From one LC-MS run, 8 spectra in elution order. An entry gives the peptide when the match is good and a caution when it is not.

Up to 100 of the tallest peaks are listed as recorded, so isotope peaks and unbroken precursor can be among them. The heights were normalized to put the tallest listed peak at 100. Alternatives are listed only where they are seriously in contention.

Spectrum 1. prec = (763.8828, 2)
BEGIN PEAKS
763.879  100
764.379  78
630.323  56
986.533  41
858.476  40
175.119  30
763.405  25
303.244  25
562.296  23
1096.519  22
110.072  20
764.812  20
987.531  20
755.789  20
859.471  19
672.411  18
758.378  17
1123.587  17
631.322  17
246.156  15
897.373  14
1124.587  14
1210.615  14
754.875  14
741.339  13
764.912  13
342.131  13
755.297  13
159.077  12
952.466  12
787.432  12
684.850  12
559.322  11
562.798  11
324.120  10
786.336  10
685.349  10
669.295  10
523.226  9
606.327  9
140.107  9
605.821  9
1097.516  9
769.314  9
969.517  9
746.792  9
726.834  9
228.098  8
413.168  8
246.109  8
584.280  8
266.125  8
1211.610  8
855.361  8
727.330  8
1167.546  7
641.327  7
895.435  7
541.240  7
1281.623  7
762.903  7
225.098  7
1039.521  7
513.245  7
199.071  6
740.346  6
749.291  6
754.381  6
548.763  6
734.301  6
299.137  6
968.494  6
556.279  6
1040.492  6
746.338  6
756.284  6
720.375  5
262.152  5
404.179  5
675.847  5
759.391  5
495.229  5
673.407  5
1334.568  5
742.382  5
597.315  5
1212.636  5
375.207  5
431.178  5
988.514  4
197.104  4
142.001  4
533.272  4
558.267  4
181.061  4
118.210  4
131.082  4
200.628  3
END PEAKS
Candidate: no reliable match

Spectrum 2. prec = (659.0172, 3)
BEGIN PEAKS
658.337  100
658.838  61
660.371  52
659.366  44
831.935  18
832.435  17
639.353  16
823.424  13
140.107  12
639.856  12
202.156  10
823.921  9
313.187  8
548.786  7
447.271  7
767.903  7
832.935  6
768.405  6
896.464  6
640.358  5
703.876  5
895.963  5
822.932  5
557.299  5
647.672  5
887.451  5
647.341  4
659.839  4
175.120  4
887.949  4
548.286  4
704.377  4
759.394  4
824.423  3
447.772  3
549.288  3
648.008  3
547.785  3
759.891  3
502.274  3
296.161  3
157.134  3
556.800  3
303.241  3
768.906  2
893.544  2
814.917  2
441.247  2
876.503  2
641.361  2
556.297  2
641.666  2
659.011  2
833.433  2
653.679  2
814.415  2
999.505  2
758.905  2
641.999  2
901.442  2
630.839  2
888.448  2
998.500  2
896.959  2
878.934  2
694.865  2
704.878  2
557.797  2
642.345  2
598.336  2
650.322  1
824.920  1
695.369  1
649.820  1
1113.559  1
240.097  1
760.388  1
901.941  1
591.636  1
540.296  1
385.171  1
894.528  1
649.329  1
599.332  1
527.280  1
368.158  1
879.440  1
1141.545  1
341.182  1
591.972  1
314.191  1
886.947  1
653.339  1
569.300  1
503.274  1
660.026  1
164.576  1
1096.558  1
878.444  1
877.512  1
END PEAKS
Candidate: K(+56.03)QQQEPTGEPSPK(+56.03)RPR (high)
Mods: propionylation on K1 and propionylation on K13; Molecular formula: C84H139N27O28; Protein: High mobility group protein HMGI-C (HMGA2, P52926); Species: Homo sapiens
Ion assignments: a(1) (157.13), y(1) (175.12), b(2)-NH3 (296.16), b(2) (313.19), b(2) isotope (314.19), int(EPTG) (385.17), b(3) (441.25), y(7)++ (447.27), y(7)++ isotope (447.77), b(4) (569.30), y(11)-NH3++ (630.84), y(11)++ (639.35), y(11)++ isotope (639.86), y(11)++ 2nd isotope (640.36), prec-NH3+++ (653.34), prec-NH3+++ isotope (653.68), y(12)-H2O++ (694.87), y(12)-H2O++ isotope (695.37), y(12)++ (703.88), y(12)++ isotope (704.38), y(12)++ 2nd isotope (704.88), y(13)-H2O++ (758.91), y(13)-NH3++ (759.39), y(13)-NH3++ isotope (759.89), y(13)-NH3++ 2nd isotope (760.39), y(13)++ (767.90), y(13)++ isotope (768.41), y(13)++ 2nd isotope (768.91), y(14)-H2O++ (822.93), y(14)-NH3++ (823.42), y(14)-NH3++ isotope (823.92), y(14)-NH3++ 2nd isotope (824.42), y(14)-NH3++ 3rd isotope (824.92), y(14)++ (831.94), y(14)++ isotope (832.44), y(14)++ 2nd isotope (832.94), y(14)++ 3rd isotope (833.43), y(7)-NH3 (876.50), y(7)-NH3 isotope (877.51), b(7)-H2O (878.44), y(15)-NH3++ (887.45), y(15)-NH3++ isotope (887.95), y(15)-NH3++ 2nd isotope (888.45), y(7) (893.54), y(15)++ (895.96), y(15)++ isotope (896.46), y(15)++ 2nd isotope (896.96)

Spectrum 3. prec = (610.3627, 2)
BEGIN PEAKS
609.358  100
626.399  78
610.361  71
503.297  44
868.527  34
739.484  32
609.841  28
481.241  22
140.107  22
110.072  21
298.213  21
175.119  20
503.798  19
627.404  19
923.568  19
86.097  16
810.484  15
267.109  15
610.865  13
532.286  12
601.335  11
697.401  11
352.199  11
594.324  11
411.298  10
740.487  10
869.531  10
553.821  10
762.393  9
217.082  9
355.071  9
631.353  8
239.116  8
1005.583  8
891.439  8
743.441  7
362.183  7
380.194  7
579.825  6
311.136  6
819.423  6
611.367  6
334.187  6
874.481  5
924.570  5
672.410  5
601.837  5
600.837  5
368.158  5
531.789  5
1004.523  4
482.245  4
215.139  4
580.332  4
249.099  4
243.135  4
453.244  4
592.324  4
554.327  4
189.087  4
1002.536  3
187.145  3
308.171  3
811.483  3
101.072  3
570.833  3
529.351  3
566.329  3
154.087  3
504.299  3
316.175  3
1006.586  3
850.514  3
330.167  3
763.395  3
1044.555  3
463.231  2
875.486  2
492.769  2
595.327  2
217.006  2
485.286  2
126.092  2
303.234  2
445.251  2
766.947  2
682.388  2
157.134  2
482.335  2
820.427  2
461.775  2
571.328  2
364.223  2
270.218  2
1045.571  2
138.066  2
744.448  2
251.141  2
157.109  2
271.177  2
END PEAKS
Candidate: LTHELPGIK(+56.03)R (high)
Mods: propionylation on K9; Molecular formula: C55H94N16O15; Protein: Deoxynucleotidyltransferase terminal-interacting protein 1 (DNTTIP1, Q9H147); Species: Homo sapiens
Ion assignments: imm(L/I) (86.10), imm(H) (110.07), y(1)-H2O (157.11), y(1) (175.12), a(2) (187.15), b(2) (215.14), int(TH) (239.12), int(EL) (243.14), int(HE-H2O) (249.10), int(HE) (267.11), int(IK(+56.03)-CO) (270.22), int(IK(+56.03)) (298.21), b(3)-H2O (334.19), b(3) (352.20), int(HEL-H2O) (362.18), int(THE) (368.16), int(HEL) (380.19), a(4) (453.24), b(4)-H2O (463.23), b(4) (481.24), b(4) isotope (482.25), y(8)++ (503.30), y(8)++ isotope (503.80), y(8)++ 2nd isotope (504.30), y(4) (529.35), y(9)++ (553.82), y(9)++ isotope (554.33), a(5) (566.33), b(5) (594.32), b(5) isotope (595.33), prec++ (610.36), prec++ isotope (610.87), prec++ 2nd isotope (611.37), y(5) (626.40), y(5) isotope (627.40), y(6) (739.48), y(6) isotope (740.49), y(7)-H2O (850.51), y(7) (868.53), y(7) isotope (869.53), y(8) (1005.58), y(8) isotope (1006.59)

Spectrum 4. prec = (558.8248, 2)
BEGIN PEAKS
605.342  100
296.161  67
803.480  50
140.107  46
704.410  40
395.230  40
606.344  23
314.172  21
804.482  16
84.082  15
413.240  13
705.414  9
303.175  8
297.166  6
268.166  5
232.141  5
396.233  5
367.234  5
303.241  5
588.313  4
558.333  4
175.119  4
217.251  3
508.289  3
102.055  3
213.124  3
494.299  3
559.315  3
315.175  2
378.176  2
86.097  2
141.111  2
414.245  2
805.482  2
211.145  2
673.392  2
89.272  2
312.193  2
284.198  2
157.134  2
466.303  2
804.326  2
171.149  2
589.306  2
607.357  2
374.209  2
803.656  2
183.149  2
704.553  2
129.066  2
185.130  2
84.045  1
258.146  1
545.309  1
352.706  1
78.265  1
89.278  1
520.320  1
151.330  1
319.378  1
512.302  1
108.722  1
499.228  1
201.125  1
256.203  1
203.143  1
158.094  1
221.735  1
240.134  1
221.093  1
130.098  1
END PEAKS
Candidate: EK(+56.03)VVPLYGR (high)
Mods: propionylation on K2; Molecular formula: C52H85N13O14; Protein: E3 ubiquitin-protein ligase RNF5 (RNF5, Q99942); Species: Homo sapiens
Ion assignments: imm(E-H2O) (84.05), imm(L/I) (86.10), a(1) (102.06), y(1)-NH3 (158.09), y(1) (175.12), int(PL-CO) (183.15), int(PL) (211.15), int(YG) (221.09), y(2) (232.14), int(K(+56.03)V-CO) (256.20), int(K(+56.03)V) (284.20), b(2)-H2O (296.16), b(2)-H2O isotope (297.17), y(5)++ (303.18), b(2) (314.17), b(2) isotope (315.18), y(6)++ (352.71), int(PLY) (374.21), y(3)-NH3 (378.18), b(3)-H2O (395.23), b(3)-H2O isotope (396.23), b(3) (413.24), b(3) isotope (414.25), y(8)++ (494.30), y(4) (508.29), y(5)-NH3 (588.31), y(5) (605.34), y(5) isotope (606.34), y(6) (704.41), y(6) isotope (705.41), y(7) (803.48), y(7) isotope (804.48), y(7) 2nd isotope (805.48)

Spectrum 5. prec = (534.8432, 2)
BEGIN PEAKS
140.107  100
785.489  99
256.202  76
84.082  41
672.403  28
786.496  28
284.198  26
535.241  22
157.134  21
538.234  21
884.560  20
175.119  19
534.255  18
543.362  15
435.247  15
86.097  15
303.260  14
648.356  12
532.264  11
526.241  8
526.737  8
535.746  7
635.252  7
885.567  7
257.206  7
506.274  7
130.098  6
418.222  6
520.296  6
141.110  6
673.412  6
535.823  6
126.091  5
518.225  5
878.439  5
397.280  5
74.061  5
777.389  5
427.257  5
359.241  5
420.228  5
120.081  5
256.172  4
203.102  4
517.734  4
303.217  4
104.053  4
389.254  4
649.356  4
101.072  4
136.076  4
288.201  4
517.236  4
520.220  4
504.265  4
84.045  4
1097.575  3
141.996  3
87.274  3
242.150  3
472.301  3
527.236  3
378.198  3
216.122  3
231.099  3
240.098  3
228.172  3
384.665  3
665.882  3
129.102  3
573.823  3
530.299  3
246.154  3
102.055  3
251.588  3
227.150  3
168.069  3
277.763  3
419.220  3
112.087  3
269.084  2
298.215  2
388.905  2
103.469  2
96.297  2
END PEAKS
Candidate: K(+56.03)VIEK(+56.03)LAR (high)
Mods: propionylation on K1 and propionylation on K5; Molecular formula: C49H89N13O13; Protein: SURP and G-patch domain-containing protein 1 (SUGP1, Q8IWZ8); Species: Homo sapiens
Ion assignments: imm(E-H2O) (84.05), imm(L/I) (86.10), imm(E) (102.06), imm(R-NH3) (112.09), a(1) (157.13), y(1) (175.12), y(2) (246.15), a(2) (256.20), a(2) isotope (257.21), b(2) (284.20), int(K(+56.03)L) (298.22), y(3) (359.24), b(3) (397.28), int(IEK(+56.03)) (427.26), y(4) (543.36), y(5) (672.40), y(5) isotope (673.41), y(6) (785.49), y(6) isotope (786.50), y(7) (884.56), y(7) isotope (885.57)

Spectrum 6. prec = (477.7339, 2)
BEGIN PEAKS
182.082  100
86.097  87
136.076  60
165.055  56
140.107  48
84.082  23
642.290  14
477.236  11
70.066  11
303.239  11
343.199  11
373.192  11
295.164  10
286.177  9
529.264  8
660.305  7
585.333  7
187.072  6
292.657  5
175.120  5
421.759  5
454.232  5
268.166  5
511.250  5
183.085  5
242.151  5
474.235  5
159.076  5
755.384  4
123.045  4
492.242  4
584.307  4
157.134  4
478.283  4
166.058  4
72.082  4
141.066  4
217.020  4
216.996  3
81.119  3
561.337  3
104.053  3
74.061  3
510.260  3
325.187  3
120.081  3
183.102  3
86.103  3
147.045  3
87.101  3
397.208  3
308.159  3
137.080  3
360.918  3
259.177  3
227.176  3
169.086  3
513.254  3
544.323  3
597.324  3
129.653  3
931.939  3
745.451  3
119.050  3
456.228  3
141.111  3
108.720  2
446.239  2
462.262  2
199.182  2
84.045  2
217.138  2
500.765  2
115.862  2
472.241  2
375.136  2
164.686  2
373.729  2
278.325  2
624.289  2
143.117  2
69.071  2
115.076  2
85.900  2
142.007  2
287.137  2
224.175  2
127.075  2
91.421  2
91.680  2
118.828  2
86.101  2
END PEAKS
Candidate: GETK(+56.03)GMIY (high)
Mods: propionylation on K4; Molecular formula: C42H67N9O14S; Protein: Proteasome activator complex subunit 1 (PSME1, Q06323); Species: Homo sapiens
Ion assignments: imm(T) (74.06), imm(E-H2O) (84.05), imm(L/I) (86.10), imm(L/I) isotope (87.10), imm(M) (104.05), imm(Y) (136.08), imm(Y) isotope (137.08), a(2) (159.08), y(1) (182.08), y(1) isotope (183.09), b(2) (187.07), int(K(+56.03)G) (242.15), int(TK(+56.03)-H2O) (268.17), int(TK(+56.03)) (286.18), y(2) (295.16), int(TK(+56.03)G-H2O) (325.19), int(TK(+56.03)G) (343.20), int(K(+56.03)GM) (373.19), b(4)-H2O (454.23), b(4) (472.24), int(TK(+56.03)GM) (474.24), b(5)-H2O (511.25), b(5) (529.26), b(6)-H2O (642.29), b(6) (660.31), b(7)-H2O (755.38)

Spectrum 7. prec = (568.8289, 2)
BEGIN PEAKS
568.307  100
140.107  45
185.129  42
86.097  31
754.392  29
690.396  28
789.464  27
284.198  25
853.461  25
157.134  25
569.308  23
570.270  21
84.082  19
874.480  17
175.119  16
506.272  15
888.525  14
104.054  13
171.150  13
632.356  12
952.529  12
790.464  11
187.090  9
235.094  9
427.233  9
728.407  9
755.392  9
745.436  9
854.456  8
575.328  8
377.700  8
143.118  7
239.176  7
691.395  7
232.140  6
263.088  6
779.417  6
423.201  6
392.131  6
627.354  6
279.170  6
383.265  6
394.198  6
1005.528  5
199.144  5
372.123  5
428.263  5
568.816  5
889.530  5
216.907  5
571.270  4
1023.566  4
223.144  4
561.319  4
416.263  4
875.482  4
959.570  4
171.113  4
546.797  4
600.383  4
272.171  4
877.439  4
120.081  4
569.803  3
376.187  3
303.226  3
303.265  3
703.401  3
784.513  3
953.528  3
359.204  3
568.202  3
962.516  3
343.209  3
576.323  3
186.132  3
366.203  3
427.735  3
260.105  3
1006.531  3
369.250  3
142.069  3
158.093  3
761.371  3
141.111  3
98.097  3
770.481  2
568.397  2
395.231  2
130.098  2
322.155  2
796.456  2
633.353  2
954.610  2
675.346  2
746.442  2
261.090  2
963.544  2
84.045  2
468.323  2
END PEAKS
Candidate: LAVVK(+56.03)FTM(+15.99)R (high)
Mods: propionylation on K5 and oxidation on M8; Molecular formula: C52H89N13O13S; Protein: Thioredoxin-like protein 1 (TXNL1, O43396); Species: Homo sapiens
Ion assignments: imm(L/I) (86.10), imm(M) (104.05), imm(F) (120.08), a(2) (157.13), y(1)-NH3 (158.09), y(1) (175.12), b(2) (185.13), b(2) isotope (186.13), b(3) (284.20), y(2) (322.16), y(3)-CH4SO (359.20), y(5)++ (377.70), b(4) (383.27), y(6)-CH4SO++ (395.23), y(3) (423.20), y(6)++ (427.23), y(6)++ isotope (427.74), y(4)-CH4SO (506.27), y(5)-CH4SO (690.40), y(5)-CH4SO isotope (691.40), y(5) (754.39), y(5) isotope (755.39), y(6)-CH4SO (789.46), y(6)-CH4SO isotope (790.46), y(6) (853.46), y(7)-CH4SO (888.53), y(7)-CH4SO isotope (889.53), y(7) (952.53), y(7) isotope (953.53), y(8)-CH4SO (959.57), y(8) (1023.57)

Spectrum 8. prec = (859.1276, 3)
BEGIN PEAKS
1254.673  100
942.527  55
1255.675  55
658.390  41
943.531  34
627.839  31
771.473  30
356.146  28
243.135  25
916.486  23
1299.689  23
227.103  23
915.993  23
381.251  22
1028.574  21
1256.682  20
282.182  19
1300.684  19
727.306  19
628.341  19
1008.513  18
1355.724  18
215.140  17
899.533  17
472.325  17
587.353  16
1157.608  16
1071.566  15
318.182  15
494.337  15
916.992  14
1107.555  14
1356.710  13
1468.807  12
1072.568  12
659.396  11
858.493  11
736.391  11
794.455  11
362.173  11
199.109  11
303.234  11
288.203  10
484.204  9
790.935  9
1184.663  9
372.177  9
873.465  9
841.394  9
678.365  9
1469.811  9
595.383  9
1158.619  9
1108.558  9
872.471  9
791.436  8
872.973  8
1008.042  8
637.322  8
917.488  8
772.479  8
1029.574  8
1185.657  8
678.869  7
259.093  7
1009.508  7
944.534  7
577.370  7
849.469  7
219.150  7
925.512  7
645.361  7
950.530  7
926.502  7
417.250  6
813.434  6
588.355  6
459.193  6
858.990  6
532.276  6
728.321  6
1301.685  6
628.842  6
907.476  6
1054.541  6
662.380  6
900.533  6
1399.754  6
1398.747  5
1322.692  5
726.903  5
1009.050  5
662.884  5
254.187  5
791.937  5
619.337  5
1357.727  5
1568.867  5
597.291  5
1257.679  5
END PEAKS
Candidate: LEEPEEPK(+56.03)VLTPEEQLADK(+56.03)LR (high)
Mods: propionylation on K8 and propionylation on K19; Molecular formula: C114H187N27O40; Protein: Eukaryotic translation initiation factor 3 subunit J (EIF3J, O75822); Species: Homo sapiens
Ion assignments: int(TP) (199.11), a(2) (215.14), int(EP) (227.10), b(2) (243.14), int(PK(+56.03)-CO) (254.19), int(EE) (259.09), int(PK(+56.03)) (282.18), y(2) (288.20), int(EEP) (356.15), b(3) (372.18), int(PK(+56.03)V) (381.25), y(3) (472.33), int(PEEQ) (484.20), int(PK(+56.03)VL) (494.34), y(4) (587.35), y(4) isotope (588.36), int(PK(+56.03)VLT) (595.38), int(PEEQL) (597.29), y(10)++ (627.84), y(10)++ isotope (628.34), y(10)++ 2nd isotope (628.84), int(PEEPK(+56.03)) (637.32), y(5) (658.39), y(5) isotope (659.40), y(11)++ (678.37), y(11)++ isotope (678.87), int(PEEPK(+56.03)V) (736.39), y(6) (771.47), y(6) isotope (772.48), y(7) (899.53), y(7) isotope (900.53), y(8) (1028.57), y(8) isotope (1029.57), b(9) (1107.56), b(9) isotope (1108.56), y(9) (1157.61), y(9) isotope (1158.62), y(10) (1254.67), y(10) isotope (1255.68), y(10) 2nd isotope (1256.68), y(10) 3rd isotope (1257.68), y(11) (1355.72), y(12) (1468.81), y(12) isotope (1469.81)

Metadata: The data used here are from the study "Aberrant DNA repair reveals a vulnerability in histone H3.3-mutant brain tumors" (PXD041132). The sample was sourced from Homo sapiens. The sample: strain: U2OS; material: cells (histone gel bands from total extract). Digestion enzyme: trypsin. Spectra were recorded on Q Exactive HF using HCD fragmentation.